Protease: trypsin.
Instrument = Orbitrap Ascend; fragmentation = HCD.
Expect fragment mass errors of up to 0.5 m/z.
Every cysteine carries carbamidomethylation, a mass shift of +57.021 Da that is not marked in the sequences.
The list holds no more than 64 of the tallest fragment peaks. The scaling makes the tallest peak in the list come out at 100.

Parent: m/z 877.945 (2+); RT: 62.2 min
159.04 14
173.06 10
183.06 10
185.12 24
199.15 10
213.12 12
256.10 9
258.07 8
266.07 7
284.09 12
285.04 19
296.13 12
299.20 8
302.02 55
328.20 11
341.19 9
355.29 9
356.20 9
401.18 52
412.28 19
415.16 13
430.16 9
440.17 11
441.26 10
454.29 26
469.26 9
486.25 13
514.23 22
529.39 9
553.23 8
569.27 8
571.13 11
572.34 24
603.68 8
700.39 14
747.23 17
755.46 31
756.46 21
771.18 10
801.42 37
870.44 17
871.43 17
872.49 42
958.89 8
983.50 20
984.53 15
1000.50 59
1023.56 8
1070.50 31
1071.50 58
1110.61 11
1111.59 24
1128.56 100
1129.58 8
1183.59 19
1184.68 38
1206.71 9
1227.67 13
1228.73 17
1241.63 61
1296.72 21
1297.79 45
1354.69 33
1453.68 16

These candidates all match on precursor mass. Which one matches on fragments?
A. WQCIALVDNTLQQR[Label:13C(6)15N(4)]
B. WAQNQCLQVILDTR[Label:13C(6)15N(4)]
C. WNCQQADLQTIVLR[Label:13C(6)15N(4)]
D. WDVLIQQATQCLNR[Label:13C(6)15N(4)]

Selected: D, WDVLIQQATQCLNR[Label:13C(6)15N(4)]. Matched b and y ions stand at 4 for A, 7 for B, 1 for C and 17 for D.

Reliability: near certain
Identified fragments: y1 at 185.12, y2 at 299.20, y3 at 412.28, y4 at 572.34, y5 at 700.39, y6 at 801.42, y7 at 872.49, y8 at 1000.50, y9 at 1128.56, y10 at 1241.63, y11 at 1354.69, y12 at 1453.68, b2 at 302.02, b3 at 401.18, b4 at 514.23, b6 at 755.46, b10 at 1183.59, y8-NH3 at 983.50, b2-H2O at 284.09, a4 at 486.25, y8-NH3 M+1 at 984.53, y9 M+1 at 1129.58